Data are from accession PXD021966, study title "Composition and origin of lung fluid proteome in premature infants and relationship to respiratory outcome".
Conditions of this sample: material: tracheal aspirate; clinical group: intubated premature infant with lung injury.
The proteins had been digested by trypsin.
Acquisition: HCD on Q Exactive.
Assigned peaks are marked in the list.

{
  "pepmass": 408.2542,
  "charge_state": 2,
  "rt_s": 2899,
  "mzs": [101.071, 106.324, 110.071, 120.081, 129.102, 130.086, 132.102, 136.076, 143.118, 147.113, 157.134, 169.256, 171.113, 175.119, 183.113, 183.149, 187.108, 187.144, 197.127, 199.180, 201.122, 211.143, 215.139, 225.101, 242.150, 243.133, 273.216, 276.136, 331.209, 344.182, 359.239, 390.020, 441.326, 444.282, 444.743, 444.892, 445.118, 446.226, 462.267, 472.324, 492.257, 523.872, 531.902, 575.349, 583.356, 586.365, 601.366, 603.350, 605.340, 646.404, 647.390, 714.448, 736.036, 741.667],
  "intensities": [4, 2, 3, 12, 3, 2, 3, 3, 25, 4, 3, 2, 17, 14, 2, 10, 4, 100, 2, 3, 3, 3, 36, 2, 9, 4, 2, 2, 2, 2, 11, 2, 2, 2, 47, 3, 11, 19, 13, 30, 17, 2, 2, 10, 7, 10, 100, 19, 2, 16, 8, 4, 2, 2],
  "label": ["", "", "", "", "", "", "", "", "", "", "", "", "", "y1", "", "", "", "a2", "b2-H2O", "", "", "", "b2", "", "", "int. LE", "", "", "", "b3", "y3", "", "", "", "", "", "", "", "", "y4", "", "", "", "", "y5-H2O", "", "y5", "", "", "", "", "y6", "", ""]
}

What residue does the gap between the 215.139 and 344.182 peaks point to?
For a gap of 129.043, the match is glutamate (E), with residue mass 129.043.

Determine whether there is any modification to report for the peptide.
Negative.

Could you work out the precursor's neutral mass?
Neutral mass: 814.494 Da; formula: (m/z − 1.00728) × 2.

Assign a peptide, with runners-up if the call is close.
TLEILAR
Match probability: 98%

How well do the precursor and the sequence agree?
By calculation the m/z is 408.2529, which means an error of +3.2 ppm.

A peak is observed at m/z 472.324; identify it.
The identity of the m/z 472.324 peak is y4: the last 4 residues (ILAR), charge 1+.

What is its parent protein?
Mucin-4 (MUC4, Q99102), residues 5011 to 5017.